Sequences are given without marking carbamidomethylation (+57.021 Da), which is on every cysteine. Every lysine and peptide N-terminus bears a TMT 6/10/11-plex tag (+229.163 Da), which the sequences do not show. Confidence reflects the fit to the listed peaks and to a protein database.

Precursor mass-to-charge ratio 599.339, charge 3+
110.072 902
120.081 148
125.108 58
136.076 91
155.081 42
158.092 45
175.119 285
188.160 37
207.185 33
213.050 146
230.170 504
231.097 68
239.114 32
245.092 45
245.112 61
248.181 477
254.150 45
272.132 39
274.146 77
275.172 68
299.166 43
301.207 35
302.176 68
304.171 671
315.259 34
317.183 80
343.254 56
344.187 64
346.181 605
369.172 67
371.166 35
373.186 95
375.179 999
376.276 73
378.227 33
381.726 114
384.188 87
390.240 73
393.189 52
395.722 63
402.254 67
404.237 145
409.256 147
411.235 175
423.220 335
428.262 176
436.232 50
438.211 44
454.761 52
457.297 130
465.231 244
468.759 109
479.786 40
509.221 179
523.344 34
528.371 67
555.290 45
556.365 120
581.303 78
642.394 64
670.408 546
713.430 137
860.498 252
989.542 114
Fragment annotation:
| m/z | ion |
|---|---|
| 110.072 | immonium H |
| 670.408 | b5 |
| 230.170 | intact tag |
| 175.119 | y1 |
| 860.498 | y8 |
| 428.262 | y4 |
| 411.235 | y4-NH3 |
| 120.081 | immonium F |
| 404.237 | b6 2+ |
| 713.430 | y7 |
| 457.297 | b3 |
| 556.365 | b4 |
| 989.542 | y9 |
| 468.759 | b7 2+ |
| 528.371 | a4 |
| 642.394 | y6 |
| 395.722 | b6-NH3 2+ |
| 343.254 | b1 |
| 254.150 | int PGV |
| 158.092 | y1-NH3 |
| 555.290 | y10-NH3 2+ |
| 315.259 | a1 |
Top candidate: IGGVNHEFATIPGVR - 0.99
Molecular formula: C78[13C]4H131N22[15N]O22 | Matched intensity: 42% | Bond coverage: 10 of 14 | Protein: DNA-directed RNA polymerase subunit alpha (rpoA, Q31L30) | Position in protein: 57-71 | Neutral mass: 1794.995 Da | Residues whose order the peaks leave open: T10-I11, P12-V14

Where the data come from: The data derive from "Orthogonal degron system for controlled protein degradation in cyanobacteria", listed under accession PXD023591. Species of origin: Synechococcus elongatus PCC 7942 = FACHB-805. The study installs and optimizes an orthogonal degron system for inducible, controlled protein degradation in the cyanobacterium Synechococcus elongatus PCC 7942. Proteome-wide effects were assessed by TMT-labelled quantitative proteomics comparing uninduced cultures with cultures induced for 2 h and 4 h, three replicates each, all multiplexed in one run. The digestion used trypsin.